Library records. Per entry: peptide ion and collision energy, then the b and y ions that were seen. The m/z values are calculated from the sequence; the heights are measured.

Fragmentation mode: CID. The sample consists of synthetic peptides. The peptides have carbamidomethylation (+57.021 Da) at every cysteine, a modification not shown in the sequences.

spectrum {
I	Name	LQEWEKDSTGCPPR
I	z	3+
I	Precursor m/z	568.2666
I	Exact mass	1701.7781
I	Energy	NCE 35
peak 175.119 1 <y1>; peak 185.116 1 <y3 2+>; peak 242.150 12 <b2>; peak 265.131 1 <y4 2+>; peak 272.172 1 <y2>; peak 293.642 1 <y5 2+>
peak 344.166 2 <y6 2+>; peak 369.224 18 <y3>; peak 371.193 5 <b3>; peak 387.682 1 <y7 2+>; peak 407.708 1 <b6 2+>; peak 445.195 1 <y8 2+>
peak 465.222 3 <b7 2+>; peak 509.243 6 <y9 2+>; peak 529.255 7 <y4>; peak 559.262 14 <b9 2+>; peak 573.764 1 <y10 2+>; peak 586.277 15 <y5>
peak 587.772 6 <b10 2+>; peak 666.804 23 <y11 2+>; peak 667.788 11 <b11 2+>; peak 686.314 3 <b5>; peak 687.324 6 <y6>; peak 716.314 1 <b12 2+>
peak 731.325 100 <y12 2+>; peak 764.840 1 <b13 2+>; peak 774.356 2 <y7>; peak 795.354 5 <y13 2+>; peak 814.409 1 <b6>; peak 889.383 2 <y8>
peak 929.436 1 <b7>; peak 1016.468 1 <b8>; peak 1017.478 1 <y9>; peak 1117.516 1 <b9>; peak 1146.521 1 <y10>; peak 1174.537 1 <b10>
peak 1334.568 1 <b11>; peak 1431.621 1 <b12>
}

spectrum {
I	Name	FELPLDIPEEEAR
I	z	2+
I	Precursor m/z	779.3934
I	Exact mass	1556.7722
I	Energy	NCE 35
peak 246.156 1 <y2>; peak 277.118 19 <b2>; peak 365.672 1 <y6 2+>; peak 375.199 1 <y3>; peak 390.202 17 <b3>; peak 422.214 1 <y7 2+>
peak 487.255 2 <b4>; peak 504.241 2 <y4>; peak 536.269 1 <y9 2+>; peak 584.796 86 <y10 2+>; peak 600.339 5 <b5>; peak 633.284 1 <y5>
peak 641.338 69 <y11 2+>; peak 705.859 1 <y12 2+>; peak 715.366 14 <b6>; peak 730.337 94 <y6>; peak 828.450 47 <b7>; peak 843.421 20 <y7>
peak 925.503 1 <b8>; peak 958.448 18 <y8>; peak 1054.546 1 <b9>; peak 1071.532 4 <y9>; peak 1168.584 100 <y10>; peak 1183.588 2 <b10>
peak 1281.668 6 <y11>; peak 1312.631 2 <b11>; peak 1383.668 1 <b12>; peak 1410.711 1 <y12>
}

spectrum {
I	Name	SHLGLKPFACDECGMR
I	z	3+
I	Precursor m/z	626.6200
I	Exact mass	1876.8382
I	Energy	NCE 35
peak 175.119 1 <y1>; peak 198.106 1 <b4 2+>; peak 225.098 19 <b2>; peak 262.109 1 <y4 2+>; peak 306.159 1 <y2>; peak 326.631 1 <y5 2+>
peak 338.182 16 <b3>; peak 363.181 1 <y3>; peak 367.221 1 <b7 2+>; peak 384.144 1 <y6 2+>; peak 395.204 2 <b4>; peak 440.756 2 <b8 2+>
peak 464.160 3 <y7 2+>; peak 476.274 2 <b9 2+>; peak 499.678 1 <y8 2+>; peak 508.288 5 <b5>; peak 523.212 6 <y4>; peak 556.289 3 <b10 2+>
peak 573.212 1 <y9 2+>; peak 613.803 6 <b11 2+>; peak 621.739 1 <y10 2+>; peak 636.383 1 <b6>; peak 652.254 10 <y5>; peak 678.324 3 <b12 2+>
peak 685.786 12 <y11 2+>; peak 733.436 1 <b7>; peak 742.328 6 <y12 2+>; peak 758.340 1 <b13 2+>; peak 767.281 7 <y6>; peak 770.839 100 <y13 2+>
peak 786.850 1 <b14 2+>; peak 880.504 1 <b8>; peak 927.312 8 <y7>; peak 951.541 2 <b9>; peak 998.349 6 <y8>; peak 1111.572 1 <b10>
peak 1145.417 2 <y9>; peak 1226.599 1 <b11>; peak 1242.470 20 <y10>; peak 1355.641 1 <b12>; peak 1370.565 1 <y11>
}

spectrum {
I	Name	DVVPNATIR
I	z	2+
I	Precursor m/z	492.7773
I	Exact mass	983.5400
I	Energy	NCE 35
peak 175.119 1 <y1>; peak 215.103 96 <b2>; peak 287.669 1 <y5 2+>; peak 288.203 2 <y2>; peak 314.171 91 <b3>; peak 336.195 77 <y6 2+>
peak 385.730 100 <y7 2+>; peak 389.251 4 <y3>; peak 411.224 1 <b4>; peak 435.264 1 <y8 2+>; peak 460.288 3 <y4>; peak 525.267 1 <b5>
peak 574.331 5 <y5>; peak 596.304 3 <b6>; peak 671.383 87 <y6>; peak 697.352 1 <b7>; peak 770.452 45 <y7>; peak 810.436 1 <b8>
}

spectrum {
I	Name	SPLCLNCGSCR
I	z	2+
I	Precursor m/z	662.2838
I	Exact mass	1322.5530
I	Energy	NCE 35
peak 185.092 1 <b2>; peak 298.176 13 <b3>; peak 320.121 1 <y5 2+>; peak 335.150 7 <y2>; peak 377.142 1 <y6 2+>; peak 422.182 10 <y3>
peak 433.684 1 <y7 2+>; peak 458.207 20 <b4>; peak 479.203 32 <y4>; peak 513.699 11 <y8 2+>; peak 570.241 31 <y9 2+>; peak 571.291 25 <b5>
peak 618.768 52 <y10 2+>; peak 639.234 43 <y5>; peak 685.334 10 <b6>; peak 753.277 100 <y6>; peak 845.364 8 <b7>; peak 866.361 82 <y7>
peak 902.386 2 <b8>; peak 989.418 2 <b9>; peak 1026.391 83 <y8>; peak 1139.475 19 <y9>; peak 1149.449 3 <b10>; peak 1236.528 1 <y10>
}